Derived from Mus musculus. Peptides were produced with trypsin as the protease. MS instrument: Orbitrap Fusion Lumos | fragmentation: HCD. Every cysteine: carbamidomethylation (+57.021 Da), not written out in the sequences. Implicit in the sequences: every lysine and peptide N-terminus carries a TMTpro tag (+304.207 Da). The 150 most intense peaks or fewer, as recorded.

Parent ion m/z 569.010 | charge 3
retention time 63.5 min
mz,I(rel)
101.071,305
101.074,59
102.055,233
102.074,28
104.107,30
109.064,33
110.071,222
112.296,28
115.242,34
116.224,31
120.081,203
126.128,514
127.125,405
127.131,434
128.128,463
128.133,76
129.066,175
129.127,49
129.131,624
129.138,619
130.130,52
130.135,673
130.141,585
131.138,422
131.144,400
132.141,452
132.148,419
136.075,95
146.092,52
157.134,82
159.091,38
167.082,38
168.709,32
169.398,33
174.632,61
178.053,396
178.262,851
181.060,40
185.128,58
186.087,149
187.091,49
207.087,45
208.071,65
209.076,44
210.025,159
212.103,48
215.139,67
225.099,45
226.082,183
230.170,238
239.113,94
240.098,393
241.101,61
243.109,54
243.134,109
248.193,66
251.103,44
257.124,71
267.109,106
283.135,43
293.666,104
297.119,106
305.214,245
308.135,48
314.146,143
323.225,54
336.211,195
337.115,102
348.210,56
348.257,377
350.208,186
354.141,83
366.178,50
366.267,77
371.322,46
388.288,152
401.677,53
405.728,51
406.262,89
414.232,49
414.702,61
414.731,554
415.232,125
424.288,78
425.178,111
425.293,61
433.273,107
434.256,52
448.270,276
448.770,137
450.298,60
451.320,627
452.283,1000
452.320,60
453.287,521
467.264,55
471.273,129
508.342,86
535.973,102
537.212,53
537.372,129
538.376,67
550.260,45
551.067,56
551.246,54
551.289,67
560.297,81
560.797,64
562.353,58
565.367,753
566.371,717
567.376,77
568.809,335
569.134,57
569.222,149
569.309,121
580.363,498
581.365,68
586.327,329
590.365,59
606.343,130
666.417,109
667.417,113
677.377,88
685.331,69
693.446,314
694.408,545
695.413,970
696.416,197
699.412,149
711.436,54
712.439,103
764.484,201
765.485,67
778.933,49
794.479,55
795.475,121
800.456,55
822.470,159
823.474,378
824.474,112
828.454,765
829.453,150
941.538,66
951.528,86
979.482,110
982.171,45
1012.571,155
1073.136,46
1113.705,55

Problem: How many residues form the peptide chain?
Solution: Its length is 9 residues.

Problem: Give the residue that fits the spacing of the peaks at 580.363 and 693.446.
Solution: Subtraction gives 113.083, which matches the residue mass of leucine or isoleucine (L/I) (113.084).

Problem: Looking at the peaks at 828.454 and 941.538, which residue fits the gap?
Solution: The difference is 113.084, which corresponds to leucine or isoleucine (L/I), residue mass 113.084.

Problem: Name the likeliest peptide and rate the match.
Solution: QH(+15.99)IELALEK
Probability: 90%

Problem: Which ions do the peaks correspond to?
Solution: immonium Q 101.071, immonium E 102.055, immonium Q+i 102.074, immonium H 110.071, reporter ion 126.128, reporter ion 127.125, reporter ion 127.131, reporter ion 128.128, reporter ion 128.133, reporter ion 129.127, reporter ion 129.131, reporter ion 129.138, reporter ion 130.130, reporter ion 130.135, reporter ion 130.141, reporter ion 131.138, reporter ion 131.144, reporter ion 132.141, reporter ion 132.148, b2^2 293.666, whole tag 305.214, y6^3 336.211, b3^2 350.208, b4-H2O^2 405.728, b4^2 414.731, b4^2+i 415.232, b1 433.273, y1 451.320, y1+i 452.320, b5^2 471.273, y2-H2O 562.353, y2 580.363, y2+i 581.365, b2 586.327, y3 693.446, b3 699.412, y4 764.484, y4+i 765.485, a4 800.456, b4 828.454, b4+i 829.453, b5 941.538, b6 1012.571